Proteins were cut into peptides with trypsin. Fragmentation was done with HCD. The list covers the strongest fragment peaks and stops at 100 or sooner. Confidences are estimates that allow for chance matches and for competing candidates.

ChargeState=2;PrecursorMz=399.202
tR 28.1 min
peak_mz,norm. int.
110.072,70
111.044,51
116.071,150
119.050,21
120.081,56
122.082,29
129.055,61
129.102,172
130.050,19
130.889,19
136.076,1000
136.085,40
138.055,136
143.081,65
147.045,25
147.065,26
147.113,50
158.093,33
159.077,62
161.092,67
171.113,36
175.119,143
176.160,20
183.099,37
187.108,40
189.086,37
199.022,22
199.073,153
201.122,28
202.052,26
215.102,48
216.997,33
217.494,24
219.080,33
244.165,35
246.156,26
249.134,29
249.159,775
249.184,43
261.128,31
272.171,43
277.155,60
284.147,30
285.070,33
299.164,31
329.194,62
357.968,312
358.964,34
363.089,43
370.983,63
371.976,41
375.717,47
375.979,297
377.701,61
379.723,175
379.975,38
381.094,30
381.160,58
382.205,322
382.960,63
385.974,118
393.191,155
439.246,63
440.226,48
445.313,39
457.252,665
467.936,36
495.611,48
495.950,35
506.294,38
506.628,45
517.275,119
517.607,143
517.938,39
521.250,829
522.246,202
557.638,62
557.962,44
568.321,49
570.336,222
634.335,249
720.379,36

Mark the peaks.
y1 +R 175.119
y2 +A 246.156
y3 +M(ox) 393.191
y4 +Q 521.250
y4^2+ 261.128
y5 +L 634.335
b2 +YL 277.155
y1-17 158.093
y3-64 329.194
y4-64 457.252
y5-64 570.336
a2 249.159
immonium Y 136.076

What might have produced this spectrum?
{"YLQM(ox)AR": 0.98}

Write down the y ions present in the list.
y1, y2, y3, y4 and y5.

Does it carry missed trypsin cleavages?
Count: 0.